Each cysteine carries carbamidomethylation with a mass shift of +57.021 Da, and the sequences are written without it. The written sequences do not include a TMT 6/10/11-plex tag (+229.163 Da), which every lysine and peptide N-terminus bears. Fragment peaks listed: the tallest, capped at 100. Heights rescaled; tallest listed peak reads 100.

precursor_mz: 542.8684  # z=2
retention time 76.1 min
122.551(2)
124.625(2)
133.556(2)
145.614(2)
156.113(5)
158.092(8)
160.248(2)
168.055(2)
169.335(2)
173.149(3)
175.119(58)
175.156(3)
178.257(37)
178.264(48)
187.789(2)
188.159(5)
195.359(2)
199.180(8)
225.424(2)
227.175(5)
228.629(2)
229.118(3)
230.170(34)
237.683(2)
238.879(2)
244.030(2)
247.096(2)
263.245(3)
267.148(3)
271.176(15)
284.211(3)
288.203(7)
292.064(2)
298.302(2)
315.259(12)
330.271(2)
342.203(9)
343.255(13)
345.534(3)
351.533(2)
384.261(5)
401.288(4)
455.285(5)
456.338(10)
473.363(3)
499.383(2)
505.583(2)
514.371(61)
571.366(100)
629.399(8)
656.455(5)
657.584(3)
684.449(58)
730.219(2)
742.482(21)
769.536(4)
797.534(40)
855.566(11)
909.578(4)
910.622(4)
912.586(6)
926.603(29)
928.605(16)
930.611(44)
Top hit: LIDILLR (fair); alternatively LLDILLR (speculative)
Marked peaks for the first candidate: 571.366 b(3), 514.371 y(4), 175.119 y(1), 684.449 b(4), 797.534 b(5), 230.170 tag ion, 742.482 y(6), 271.176 y(2)-NH3, 343.255 b(1), 315.259 a(1), 456.338 b(2), 342.203 internal-IDI, 158.092 y(1)-NH3, 199.180 internal-IL-CO, 629.399 y(5), 288.203 y(2), 227.175 internal-IL, 384.261 y(3)-NH3, 656.455 a(4), 455.285 internal-IDIL, 910.622 b(6), 769.536 a(5), 401.288 y(3), 229.118 internal-ID

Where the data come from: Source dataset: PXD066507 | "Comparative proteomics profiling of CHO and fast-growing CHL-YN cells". The analysed material came from Cricetulus griseus. Recorded for this sample: tmt channels: CHO-K1-IgG cells, CHL-YN-IgG cells, lung tissue (triplicates); fraction: 23. The proteins were cleaved with trypsin. The measurements used Orbitrap Fusion Lumos as the mass spectrometer and HCD for fragmentation.